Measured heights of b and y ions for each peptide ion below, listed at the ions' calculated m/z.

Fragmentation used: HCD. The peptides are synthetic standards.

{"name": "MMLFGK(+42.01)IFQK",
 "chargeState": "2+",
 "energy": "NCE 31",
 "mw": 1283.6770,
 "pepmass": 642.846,
 "ms2": {"147.1128": [9, "y1"], "263.0883": [100, "b2"], "275.1714": [12, "y2"], "376.1723": [28, "b3"], "422.2398": [34, "y3"], "455.2633": [7, "y7²⁺"], "511.8053": [3, "y8²⁺"], "535.3239": [17, "y4"], "705.4294": [8, "y5"], "762.4509": [74, "y6"], "909.5193": [87, "y7"], "1022.6033": [68, "y8"], "1153.6438": [14, "y9"]}}

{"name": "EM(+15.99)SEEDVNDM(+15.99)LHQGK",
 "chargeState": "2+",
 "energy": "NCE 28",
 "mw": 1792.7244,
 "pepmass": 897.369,
 "ms2": {"204.1343": [42, "y2"], "277.0853": [47, "b2"], "332.1928": [63, "y3"], "364.1173": [18, "b3"], "469.2518": [74, "y4"], "493.1599": [12, "b4"], "582.3358": [21, "y5"], "622.2025": [12, "b5"], "651.2932": [12, "y11²⁺"], "729.3712": [28, "y6"], "737.2294": [19, "b6"], "759.3304": [42, "y13²⁺"], "832.8481": [16, "y14²⁺"], "836.2979": [16, "b7"], "844.3982": [33, "y7"], "958.4411": [100, "y8"], "1057.5095": [46, "y9"], "1172.5365": [67, "y10"], "1301.5791": [40, "y11"], "1430.6216": [12, "y12"], "1462.5461": [14, "b12"], "1517.6537": [49, "y13"]}}

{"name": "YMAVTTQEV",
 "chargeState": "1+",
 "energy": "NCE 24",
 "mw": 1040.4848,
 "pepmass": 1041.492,
 "ms2": {"366.1482": [24, "b3"], "375.1874": [29, "y3"], "465.2166": [28, "b4"], "476.2351": [27, "y4"], "566.2643": [32, "b5"], "577.2828": [71, "y5"], "667.3120": [28, "b6"], "676.3512": [24, "y6"], "747.3883": [21, "y7"], "795.3705": [60, "b7"], "924.4131": [100, "b8"]}}

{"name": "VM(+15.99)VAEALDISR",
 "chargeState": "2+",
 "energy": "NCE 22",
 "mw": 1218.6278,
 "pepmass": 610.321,
 "ms2": {"247.1111": [77, "b2"], "262.1510": [7, "y2"], "346.1795": [40, "b3"], "375.2350": [7, "y3"], "417.2166": [20, "b4"], "490.2620": [13, "y4"], "546.2592": [10, "b5"], "560.7870": [27, "y10²⁺"], "603.3461": [17, "y5"], "617.2963": [7, "b6"], "674.3832": [27, "y6"], "730.3804": [7, "b7"], "803.4258": [37, "y7"], "874.4629": [63, "y8"], "973.5313": [100, "y9"]}}

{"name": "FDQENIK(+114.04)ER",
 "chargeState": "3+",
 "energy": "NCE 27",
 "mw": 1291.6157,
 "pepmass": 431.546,
 "ms2": {"175.1190": [25, "y1"], "263.1026": [19, "b2"], "273.6534": [5, "y3²⁺"], "304.1616": [56, "y2"], "330.1954": [13, "y4²⁺"], "391.1612": [12, "b3"], "451.7382": [3, "y6²⁺"], "520.2038": [11, "b4"], "546.2994": [100, "y3"], "634.2467": [13, "b5"], "659.3835": [21, "y4"], "747.3308": [4, "b6"], "773.4265": [18, "y5"], "902.4690": [17, "y6"]}}

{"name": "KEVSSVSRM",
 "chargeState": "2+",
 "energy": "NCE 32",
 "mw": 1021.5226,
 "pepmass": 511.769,
 "ms2": {"258.1448": [7, "b2"], "357.2133": [10, "b3"], "393.1915": [6, "y3"], "437.2431": [3, "b8²⁺"], "492.2599": [7, "y4"], "579.2919": [17, "y5"], "666.3239": [71, "y6"], "765.3923": [100, "y7"], "894.4349": [88, "y8"]}}

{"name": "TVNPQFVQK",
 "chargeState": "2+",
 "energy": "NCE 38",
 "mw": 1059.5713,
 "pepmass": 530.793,
 "ms2": {"147.1128": [100, "y1"], "201.1234": [83, "b2"], "275.1714": [29, "y2"], "315.1663": [8, "b3"], "373.7134": [21, "y6²⁺"], "374.2398": [28, "y3"], "521.3082": [44, "y4"], "649.3668": [14, "y5"], "746.4196": [68, "y6"], "860.4625": [28, "y7"]}}

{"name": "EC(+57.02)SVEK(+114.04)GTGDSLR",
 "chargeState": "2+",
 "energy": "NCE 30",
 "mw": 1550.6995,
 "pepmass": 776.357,
 "ms2": {"175.1190": [10, "y1"], "288.2030": [4, "y2"], "290.0805": [18, "b2"], "375.2350": [19, "y3"], "377.1125": [13, "b3"], "474.2489": [4, "y8²⁺"], "476.1810": [3, "b4"], "490.2620": [4, "y4"], "538.7702": [6, "y9²⁺"], "547.2834": [21, "y5"], "588.3044": [4, "y10²⁺"], "605.2236": [4, "b5"], "631.8204": [10, "y11²⁺"], "648.3311": [14, "y6"], "705.3526": [100, "y7"], "711.8357": [5, "y12²⁺"], "847.3615": [6, "b6"], "947.4905": [57, "y8"], "1076.5331": [60, "y9"], "1175.6014": [15, "y10"], "1262.6335": [27, "y11"]}}

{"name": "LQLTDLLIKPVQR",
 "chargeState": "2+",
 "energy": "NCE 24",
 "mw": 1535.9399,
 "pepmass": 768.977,
 "ms2": {"242.1499": [60, "b2"], "499.2987": [100, "y4"], "627.3937": [80, "y5"], "648.4059": [60, "y11²⁺"], "684.3926": [20, "b6"], "740.4777": [60, "y6"], "797.4767": [40, "b7"], "853.5618": [40, "y7"], "910.5608": [20, "b8"], "966.6459": [20, "y8"], "1182.7205": [20, "y10"], "1295.8046": [40, "y11"]}}

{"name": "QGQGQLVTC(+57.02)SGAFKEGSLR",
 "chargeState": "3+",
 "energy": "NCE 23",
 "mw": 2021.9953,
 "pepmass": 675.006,
 "ms2": {"314.1459": [11, "b3"], "371.1674": [11, "b4"], "606.2955": [17, "y11²⁺"], "656.8193": [100, "y12²⁺"], "706.3536": [78, "y13²⁺"], "762.8956": [72, "y14²⁺"], "826.9249": [11, "y15²⁺"], "855.4356": [44, "y16²⁺"], "919.4649": [11, "y17²⁺"], "947.9756": [6, "y18²⁺"]}}

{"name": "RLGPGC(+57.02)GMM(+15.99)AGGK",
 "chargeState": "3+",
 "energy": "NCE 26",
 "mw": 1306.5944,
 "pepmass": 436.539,
 "ms2": {"147.1128": [15, "y1"], "204.1343": [6, "y2"], "212.6370": [2, "b4²⁺"], "240.1178": [3, "y5²⁺"], "241.1477": [21, "b5²⁺"], "261.1557": [12, "y3"], "270.1924": [14, "b2"], "305.6380": [7, "y6²⁺"], "321.1630": [6, "b6²⁺"], "327.2139": [62, "b3"], "332.1928": [29, "y4"], "334.1487": [11, "y7²⁺"], "349.6738": [10, "b7²⁺"], "414.1641": [25, "y8²⁺"], "479.2282": [57, "y5"], "481.2881": [94, "b5"], "488.7117": [5, "b9²⁺"], "491.2012": [6, "y10²⁺"], "610.2687": [26, "y6"], "641.3188": [18, "b6"], "667.2902": [100, "y7"], "698.3403": [36, "b7"], "827.3209": [12, "y8"], "829.3807": [8, "b8"], "884.3423": [12, "y9"]}}

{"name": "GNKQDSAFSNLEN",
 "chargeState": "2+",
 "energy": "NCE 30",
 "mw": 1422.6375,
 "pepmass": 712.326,
 "ms2": {"133.0608": [100, "y1"], "262.1034": [61, "y2"], "300.1666": [10, "b3"], "375.1874": [22, "y3"], "428.2252": [25, "b4"], "468.2145": [16, "b9²⁺"], "525.2360": [22, "b10²⁺"], "543.2521": [33, "b5"], "576.2624": [9, "y5"], "581.7780": [31, "b11²⁺"], "630.2842": [25, "b6"], "701.3213": [39, "b7"], "723.3308": [12, "y6"], "848.3897": [52, "b8"], "935.4218": [21, "b9"], "1049.4647": [66, "b10"], "1162.5487": [43, "b11"], "1291.5913": [18, "b12"]}}

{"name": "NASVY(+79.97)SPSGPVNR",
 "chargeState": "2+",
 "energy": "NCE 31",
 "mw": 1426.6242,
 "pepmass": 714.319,
 "ms2": {"175.1190": [5, "y1"], "186.0873": [33, "b2"], "273.1194": [10, "b3"], "289.1619": [7, "y2"], "363.6983": [6, "y7²⁺"], "372.1878": [2, "b4"], "407.2143": [2, "y8²⁺"], "485.2831": [9, "y4"], "528.7291": [2, "y9²⁺"], "542.3045": [17, "y5"], "578.2634": [8, "y10²⁺"], "615.2174": [4, "b5"], "621.7794": [6, "y11²⁺"], "629.3365": [8, "y6"], "702.2495": [1, "b6"], "726.3893": [74, "y7"], "813.4213": [65, "y8"], "1056.4510": [100, "y9"], "1155.5194": [28, "y10"], "1242.5514": [27, "y11"]}}

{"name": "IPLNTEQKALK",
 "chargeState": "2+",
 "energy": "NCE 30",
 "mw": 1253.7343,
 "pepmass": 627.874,
 "ms2": {"147.1128": [9, "y1"], "211.1441": [21, "b2"], "260.1969": [3, "y2"], "324.2282": [3, "b3"], "331.2340": [3, "y3"], "522.8060": [3, "y9²⁺"], "571.3324": [100, "y10²⁺"], "924.5149": [2, "b8"], "931.5208": [34, "y8"], "995.5520": [5, "b9"], "1044.6047": [21, "y9"], "1108.6361": [1, "b10"], "1141.6576": [12, "y10"]}}